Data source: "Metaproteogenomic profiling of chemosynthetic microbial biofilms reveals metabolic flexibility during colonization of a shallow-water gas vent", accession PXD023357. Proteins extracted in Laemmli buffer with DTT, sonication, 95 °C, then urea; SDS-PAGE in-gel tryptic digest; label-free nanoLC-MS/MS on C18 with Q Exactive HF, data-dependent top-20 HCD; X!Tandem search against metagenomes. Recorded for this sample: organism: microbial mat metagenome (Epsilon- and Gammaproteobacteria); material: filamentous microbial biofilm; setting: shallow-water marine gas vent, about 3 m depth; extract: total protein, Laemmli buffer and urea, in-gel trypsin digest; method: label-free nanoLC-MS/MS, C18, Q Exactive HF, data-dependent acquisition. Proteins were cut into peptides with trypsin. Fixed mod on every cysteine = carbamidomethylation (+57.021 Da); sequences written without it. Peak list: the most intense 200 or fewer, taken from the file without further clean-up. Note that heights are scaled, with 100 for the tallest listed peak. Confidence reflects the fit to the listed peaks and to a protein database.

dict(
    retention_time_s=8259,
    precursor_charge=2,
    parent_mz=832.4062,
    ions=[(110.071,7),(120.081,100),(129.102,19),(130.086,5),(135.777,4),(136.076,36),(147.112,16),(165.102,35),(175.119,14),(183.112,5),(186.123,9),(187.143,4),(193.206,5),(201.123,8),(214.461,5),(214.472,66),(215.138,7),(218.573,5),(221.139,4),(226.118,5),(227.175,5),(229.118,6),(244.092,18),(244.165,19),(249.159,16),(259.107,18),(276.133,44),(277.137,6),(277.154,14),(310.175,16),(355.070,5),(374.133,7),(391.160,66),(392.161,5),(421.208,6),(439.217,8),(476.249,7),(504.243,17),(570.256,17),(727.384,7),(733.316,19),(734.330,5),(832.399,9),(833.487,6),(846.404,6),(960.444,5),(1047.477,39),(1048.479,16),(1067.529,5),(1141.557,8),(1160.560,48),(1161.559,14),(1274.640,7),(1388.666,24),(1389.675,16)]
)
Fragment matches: 120.08 (immonium F) | 129.10 (y1-H2O) | 130.09 (y1-NH3) | 136.08 (immonium Y) | 147.11 (y1) | 183.11 (int IS-H2O) | 201.12 (int IS) | 227.18 (int II) | 229.12 (int DI) | 244.09 (int QD) | 249.16 (int LY-CO) | 259.11 (b2-NH3) | 276.13 (b2) | 277.14 (b2 iso1) | 277.15 (int LY) | 310.18 (y2) | 374.13 (b3-NH3) | 391.16 (b3) | 392.16 (b3 iso1) | 421.21 (y3-H2O) | 439.22 (y3) | 476.25 (a4) | 504.24 (b4) | 570.26 (y4) | 733.32 (y5) | 832.40 (p^2) | 846.40 (y6) | 960.44 (y7) | 1047.48 (y8) | 1048.48 (y8 iso1) | 1160.56 (y9) | 1161.56 (y9 iso1) | 1388.67 (y11) | 1389.68 (y11 iso1)
Best hit: FQDIISNLYMEYK (near certain)
Modified residues: none
Elemental formula: C77H114N16O23S
Calculated mass: 1662.7963 Da
Share of listed intensity explained: 74%
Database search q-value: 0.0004
Neutral mass: 1662.798 Da
Order taken from the database: F1-Q2